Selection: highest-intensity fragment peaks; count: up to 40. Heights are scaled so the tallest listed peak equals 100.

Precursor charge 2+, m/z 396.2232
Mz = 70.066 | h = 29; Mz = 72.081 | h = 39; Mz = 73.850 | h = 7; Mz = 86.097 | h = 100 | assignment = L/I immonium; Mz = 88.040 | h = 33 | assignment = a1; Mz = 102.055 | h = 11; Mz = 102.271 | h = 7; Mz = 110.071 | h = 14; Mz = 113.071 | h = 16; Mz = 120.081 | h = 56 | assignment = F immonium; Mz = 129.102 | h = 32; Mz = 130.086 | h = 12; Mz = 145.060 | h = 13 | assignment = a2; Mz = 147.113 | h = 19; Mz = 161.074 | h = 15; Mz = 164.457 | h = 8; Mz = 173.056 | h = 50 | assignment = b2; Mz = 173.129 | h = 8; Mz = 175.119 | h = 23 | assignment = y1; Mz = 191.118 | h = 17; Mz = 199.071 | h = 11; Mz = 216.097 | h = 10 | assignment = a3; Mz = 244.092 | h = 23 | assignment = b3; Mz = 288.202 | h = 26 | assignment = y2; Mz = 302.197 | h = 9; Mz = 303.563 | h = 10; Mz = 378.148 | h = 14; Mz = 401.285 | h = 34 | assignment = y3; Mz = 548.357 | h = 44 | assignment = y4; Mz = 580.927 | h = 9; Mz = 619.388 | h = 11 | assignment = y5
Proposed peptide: DGAFLIR (confidence 0.90); DGAFLLR (confidence 0.05)
The sequence fits with Ile and with Leu.
Elemental formula: C36H58N10O10 | Monoisotopic mass: 790.4337 Da | Precursor mass error: -2.4 ppm | Intensity explained: 60% | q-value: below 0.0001 | Neutral mass: 790.432 Da

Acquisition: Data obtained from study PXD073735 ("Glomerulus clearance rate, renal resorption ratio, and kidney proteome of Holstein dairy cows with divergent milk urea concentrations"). The sample analysed here came from Bos taurus. Sample conditions: strain: German Holstein; material: kidney cortex and medulla; medium: total mixed ration, 15% crude protein. Protease used: trypsin. The experiment used Q Exactive HF as its mass spectrometer.